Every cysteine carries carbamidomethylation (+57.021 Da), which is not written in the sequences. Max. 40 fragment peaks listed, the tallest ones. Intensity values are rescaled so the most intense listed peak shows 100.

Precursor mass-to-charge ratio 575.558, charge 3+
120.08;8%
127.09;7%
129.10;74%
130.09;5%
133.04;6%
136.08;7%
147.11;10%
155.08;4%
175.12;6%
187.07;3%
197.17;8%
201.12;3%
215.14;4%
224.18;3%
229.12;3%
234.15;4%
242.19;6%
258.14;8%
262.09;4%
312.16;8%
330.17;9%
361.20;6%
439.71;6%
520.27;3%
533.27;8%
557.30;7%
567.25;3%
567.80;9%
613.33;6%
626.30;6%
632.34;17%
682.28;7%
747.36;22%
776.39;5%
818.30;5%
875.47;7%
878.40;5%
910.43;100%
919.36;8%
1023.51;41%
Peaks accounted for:
y1 +R 175.12
y6 818.30
y7 +T 919.36
b2 +GP 155.08
a2 127.09
immonium F 120.08
immonium C(cam) 133.04
ID: GPTCNEFTGQ(deam)CHCR - 0.40

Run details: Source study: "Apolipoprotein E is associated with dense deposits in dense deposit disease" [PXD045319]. Organism(s): Homo sapiens. Sample conditions: material: laser-microdissected glomeruli (FFPE kidney biopsy). Enzymatic digestion was performed using trypsin.